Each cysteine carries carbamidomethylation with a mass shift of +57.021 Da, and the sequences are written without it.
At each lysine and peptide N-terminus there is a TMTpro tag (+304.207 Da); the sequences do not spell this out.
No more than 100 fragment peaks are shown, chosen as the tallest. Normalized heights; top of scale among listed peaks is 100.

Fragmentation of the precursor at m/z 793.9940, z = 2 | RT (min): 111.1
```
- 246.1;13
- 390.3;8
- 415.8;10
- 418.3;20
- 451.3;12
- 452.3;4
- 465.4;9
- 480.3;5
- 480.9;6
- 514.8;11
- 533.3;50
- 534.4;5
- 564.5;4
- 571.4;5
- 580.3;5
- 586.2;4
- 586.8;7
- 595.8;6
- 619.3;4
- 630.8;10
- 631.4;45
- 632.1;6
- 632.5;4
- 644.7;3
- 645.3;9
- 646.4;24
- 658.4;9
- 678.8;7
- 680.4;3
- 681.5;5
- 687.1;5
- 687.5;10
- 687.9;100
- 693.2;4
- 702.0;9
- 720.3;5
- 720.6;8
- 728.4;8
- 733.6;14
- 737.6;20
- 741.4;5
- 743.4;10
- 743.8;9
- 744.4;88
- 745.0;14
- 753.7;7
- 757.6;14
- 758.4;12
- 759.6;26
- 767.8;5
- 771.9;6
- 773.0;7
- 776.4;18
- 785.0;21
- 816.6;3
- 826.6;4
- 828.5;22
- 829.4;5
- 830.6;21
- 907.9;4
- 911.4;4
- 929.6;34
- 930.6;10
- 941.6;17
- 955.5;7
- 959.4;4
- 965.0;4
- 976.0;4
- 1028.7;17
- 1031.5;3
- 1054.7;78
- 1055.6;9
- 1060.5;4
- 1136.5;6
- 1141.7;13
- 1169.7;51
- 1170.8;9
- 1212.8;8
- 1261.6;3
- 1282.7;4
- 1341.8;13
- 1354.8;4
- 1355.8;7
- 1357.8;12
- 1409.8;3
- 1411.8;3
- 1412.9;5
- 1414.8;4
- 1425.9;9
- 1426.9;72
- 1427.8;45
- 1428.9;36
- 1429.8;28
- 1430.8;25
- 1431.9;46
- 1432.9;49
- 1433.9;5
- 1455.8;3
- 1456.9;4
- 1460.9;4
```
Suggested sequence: LDLIAVVIAEAR, probability 0.99
PTMs: only the fixed ones
Chemical formula: C66[13C]7H128N16[15N]2O20
Share of listed intensity explained: 34%
Backbone bonds with an ion: 11 of 11
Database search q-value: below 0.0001
Precursor neutral mass: 1585.973 Da
Assignments: y2 +AR (246.1) | y6 (658.4) | y7 +V (757.6) | y8 +A (828.5) | y9 +I (941.6) | y10 +L (1054.7) | y11 +D (1169.7) | b1 +L (418.3) | b2 +D (533.3) | b3 +L (646.4) | b4 +I (759.6) | b5 +A (830.6) | b6 +V (929.6) | b7 +V (1028.7) | b8 +I (1141.7) | b9 +A (1212.8) | b10 +E (1341.8) | b11 +A (1412.9) | a1 (390.3) | p-H2O(2+) (785.0) | b2 iso1 (534.4) | y8 iso1 (829.4) | b6 iso1 (930.6) | y10 iso1 (1055.6) | y11 iso1 (1170.8)

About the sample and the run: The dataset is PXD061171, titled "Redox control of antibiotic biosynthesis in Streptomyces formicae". This one is from Streptomyces formicae. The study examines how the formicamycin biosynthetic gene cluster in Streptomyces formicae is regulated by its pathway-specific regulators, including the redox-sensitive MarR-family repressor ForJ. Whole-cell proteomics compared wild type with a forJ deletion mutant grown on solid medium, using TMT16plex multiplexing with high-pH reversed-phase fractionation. Sample conditions: material: whole-cell biomass; medium: SFM agar; time: 5 days growth. Digestion was done with trypsin. The measurements used Orbitrap Eclipse as the mass spectrometer and CID for fragmentation. Expect fragment mass errors of up to 0.5 m/z.